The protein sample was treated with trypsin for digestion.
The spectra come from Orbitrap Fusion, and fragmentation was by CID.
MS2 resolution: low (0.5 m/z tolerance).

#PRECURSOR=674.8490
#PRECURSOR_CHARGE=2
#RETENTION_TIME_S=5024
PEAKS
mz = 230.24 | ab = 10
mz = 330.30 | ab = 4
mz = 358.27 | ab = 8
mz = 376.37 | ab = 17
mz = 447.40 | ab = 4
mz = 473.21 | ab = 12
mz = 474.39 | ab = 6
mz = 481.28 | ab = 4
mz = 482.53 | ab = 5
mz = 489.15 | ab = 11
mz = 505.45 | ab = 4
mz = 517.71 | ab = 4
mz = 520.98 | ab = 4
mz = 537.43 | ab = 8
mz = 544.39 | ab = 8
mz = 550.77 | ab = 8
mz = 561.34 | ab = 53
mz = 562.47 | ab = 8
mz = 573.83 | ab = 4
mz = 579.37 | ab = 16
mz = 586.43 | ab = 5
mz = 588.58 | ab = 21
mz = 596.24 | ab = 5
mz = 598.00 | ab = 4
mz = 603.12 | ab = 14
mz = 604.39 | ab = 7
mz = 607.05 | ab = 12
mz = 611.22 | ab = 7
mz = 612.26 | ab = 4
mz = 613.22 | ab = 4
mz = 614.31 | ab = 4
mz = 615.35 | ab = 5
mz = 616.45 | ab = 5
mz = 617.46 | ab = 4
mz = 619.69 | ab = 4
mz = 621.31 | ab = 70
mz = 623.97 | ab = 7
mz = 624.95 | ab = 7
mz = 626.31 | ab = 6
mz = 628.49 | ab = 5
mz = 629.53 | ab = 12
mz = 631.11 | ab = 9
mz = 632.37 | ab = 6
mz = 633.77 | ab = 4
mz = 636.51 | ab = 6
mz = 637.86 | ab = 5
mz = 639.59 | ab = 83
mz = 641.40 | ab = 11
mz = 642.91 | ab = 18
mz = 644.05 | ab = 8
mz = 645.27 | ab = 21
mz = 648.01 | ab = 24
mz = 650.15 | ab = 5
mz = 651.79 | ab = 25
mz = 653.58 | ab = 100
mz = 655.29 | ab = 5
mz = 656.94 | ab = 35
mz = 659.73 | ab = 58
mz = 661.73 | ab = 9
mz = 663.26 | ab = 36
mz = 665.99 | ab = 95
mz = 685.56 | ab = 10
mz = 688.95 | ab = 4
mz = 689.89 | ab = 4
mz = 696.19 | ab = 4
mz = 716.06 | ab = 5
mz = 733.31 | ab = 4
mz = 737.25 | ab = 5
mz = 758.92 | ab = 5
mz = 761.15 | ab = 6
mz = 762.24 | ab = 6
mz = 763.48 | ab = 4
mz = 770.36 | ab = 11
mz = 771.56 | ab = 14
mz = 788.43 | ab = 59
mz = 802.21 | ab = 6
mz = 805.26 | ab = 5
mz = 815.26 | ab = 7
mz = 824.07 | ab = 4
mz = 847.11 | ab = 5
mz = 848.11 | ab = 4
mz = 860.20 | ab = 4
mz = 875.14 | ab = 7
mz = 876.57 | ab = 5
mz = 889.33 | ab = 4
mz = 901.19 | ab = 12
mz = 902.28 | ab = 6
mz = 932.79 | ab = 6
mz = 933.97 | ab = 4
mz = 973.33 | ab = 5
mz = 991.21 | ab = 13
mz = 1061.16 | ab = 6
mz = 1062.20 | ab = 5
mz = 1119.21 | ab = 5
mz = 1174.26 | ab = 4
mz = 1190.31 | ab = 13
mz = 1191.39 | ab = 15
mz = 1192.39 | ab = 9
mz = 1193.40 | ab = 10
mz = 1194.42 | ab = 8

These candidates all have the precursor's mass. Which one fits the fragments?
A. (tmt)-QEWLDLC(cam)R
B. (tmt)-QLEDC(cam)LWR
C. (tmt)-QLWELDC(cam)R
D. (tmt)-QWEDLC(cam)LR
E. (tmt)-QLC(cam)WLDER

Pick D, (tmt)-QWEDLC(cam)LR. Match counts for b and y ions: 4 for A, 5 for B, 4 for C, 9 for D and 4 for E.

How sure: 95%
Interpreted peaks: b1 at 358.27, y4 at 561.34, y4 iso1 at 562.47, a3 at 645.27, b3-H2O at 655.29, prec-H2O(2+) at 665.99, b4-H2O at 770.36, b4 at 788.43, y6 at 805.26, b5 at 901.19, b5 iso1 at 902.28, y7-H2O at 973.33, y7 at 991.21